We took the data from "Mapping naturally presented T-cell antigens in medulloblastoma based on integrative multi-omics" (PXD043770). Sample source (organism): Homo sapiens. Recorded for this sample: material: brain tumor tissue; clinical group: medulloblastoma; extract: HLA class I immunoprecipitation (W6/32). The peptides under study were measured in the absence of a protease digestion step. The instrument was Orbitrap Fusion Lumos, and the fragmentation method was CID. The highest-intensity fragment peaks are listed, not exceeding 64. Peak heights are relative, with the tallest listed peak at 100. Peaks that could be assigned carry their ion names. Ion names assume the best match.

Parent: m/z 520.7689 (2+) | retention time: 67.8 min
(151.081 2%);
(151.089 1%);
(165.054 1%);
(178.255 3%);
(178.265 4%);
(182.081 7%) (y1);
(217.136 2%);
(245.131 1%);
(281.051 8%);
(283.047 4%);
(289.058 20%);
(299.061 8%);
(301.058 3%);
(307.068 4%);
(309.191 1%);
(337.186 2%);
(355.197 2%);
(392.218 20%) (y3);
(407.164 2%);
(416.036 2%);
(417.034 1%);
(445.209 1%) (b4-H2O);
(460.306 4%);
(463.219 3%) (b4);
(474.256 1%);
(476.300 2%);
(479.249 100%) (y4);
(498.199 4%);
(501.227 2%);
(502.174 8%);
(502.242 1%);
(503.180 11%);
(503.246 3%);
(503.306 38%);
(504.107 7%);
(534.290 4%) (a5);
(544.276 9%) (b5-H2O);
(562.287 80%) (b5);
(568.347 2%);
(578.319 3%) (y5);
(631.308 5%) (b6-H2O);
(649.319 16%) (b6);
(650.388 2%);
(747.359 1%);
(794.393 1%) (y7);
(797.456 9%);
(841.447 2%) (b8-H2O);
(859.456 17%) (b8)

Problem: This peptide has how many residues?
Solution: Residues: 9.

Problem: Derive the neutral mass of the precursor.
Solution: The value is 1039.523 Da, the product of (m/z − 1.00728) and 2.

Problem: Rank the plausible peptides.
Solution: VFSEVSPLY 99%

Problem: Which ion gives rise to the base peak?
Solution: Ion y4 is the peak at m/z 479.249: the last 4 residues (SPLY), charge 1+.

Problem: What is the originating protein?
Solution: TBC domain-containing protein kinase-like protein (TBCK, Q8TEA7), residues 272 to 280.